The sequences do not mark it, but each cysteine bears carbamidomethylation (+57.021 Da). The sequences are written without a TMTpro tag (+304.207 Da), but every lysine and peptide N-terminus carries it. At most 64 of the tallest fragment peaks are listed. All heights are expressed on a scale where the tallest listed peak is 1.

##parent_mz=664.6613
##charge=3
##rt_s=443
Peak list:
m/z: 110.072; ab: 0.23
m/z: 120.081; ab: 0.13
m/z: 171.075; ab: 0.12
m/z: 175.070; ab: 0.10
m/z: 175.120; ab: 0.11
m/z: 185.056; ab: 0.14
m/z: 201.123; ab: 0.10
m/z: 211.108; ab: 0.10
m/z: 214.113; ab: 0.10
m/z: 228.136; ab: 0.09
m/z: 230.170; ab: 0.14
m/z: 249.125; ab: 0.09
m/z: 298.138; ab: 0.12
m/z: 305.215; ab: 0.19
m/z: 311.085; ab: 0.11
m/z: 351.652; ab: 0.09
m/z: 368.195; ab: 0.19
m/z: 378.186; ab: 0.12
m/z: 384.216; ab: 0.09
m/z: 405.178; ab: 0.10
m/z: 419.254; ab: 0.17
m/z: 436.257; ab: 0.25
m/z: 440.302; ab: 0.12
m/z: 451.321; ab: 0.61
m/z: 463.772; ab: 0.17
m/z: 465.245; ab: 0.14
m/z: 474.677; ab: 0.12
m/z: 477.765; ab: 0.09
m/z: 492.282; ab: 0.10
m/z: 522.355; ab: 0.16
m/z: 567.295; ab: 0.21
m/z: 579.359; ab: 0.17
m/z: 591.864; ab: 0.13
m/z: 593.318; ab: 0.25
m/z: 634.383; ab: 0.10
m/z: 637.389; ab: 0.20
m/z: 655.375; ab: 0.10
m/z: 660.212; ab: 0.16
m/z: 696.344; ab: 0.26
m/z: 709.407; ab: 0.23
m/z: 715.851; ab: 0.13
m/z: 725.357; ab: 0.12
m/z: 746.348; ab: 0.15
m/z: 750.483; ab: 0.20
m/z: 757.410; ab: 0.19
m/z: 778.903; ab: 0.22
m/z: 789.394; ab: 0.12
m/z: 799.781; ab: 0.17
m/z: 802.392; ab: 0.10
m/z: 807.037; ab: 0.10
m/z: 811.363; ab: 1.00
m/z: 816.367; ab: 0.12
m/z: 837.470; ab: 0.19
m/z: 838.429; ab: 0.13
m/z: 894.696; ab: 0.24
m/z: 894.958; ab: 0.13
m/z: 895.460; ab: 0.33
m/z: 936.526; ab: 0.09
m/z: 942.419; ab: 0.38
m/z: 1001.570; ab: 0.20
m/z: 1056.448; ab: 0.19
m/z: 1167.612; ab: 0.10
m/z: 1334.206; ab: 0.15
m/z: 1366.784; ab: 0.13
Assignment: MMEDMNLNEEK
Conf.: high
PTMs: only the fixed ones
Theoretical neutral mass: 1990.9659 Da
Error: -1.9 ppm
Share of listed intensity explained: 31%
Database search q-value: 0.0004
Source protein: Protein diaphanous homolog 2 (DIAPH2, O60879)
Position in protein: 113-123
Organism: Homo sapiens
Precursor neutral mass: 1990.962 Da
Order taken from the database: L7-N8
Fragment matches:
305.215 cleaved tag
436.257 b1
451.321 y1
567.295 b2
696.344 b3
709.407 y3
811.363 b4
936.526 y5
942.419 b5
1056.448 b6

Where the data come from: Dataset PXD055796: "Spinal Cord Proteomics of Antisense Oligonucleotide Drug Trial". Source species: Homo sapiens. Experimental condition: run type: fraction series; material: spinal cord tissue; extract: high-pH reversed-phase peptide fraction; fraction: 58. enzyme=trypsin. The fragmentation method was HCD, and the measurements were made on Orbitrap Astral.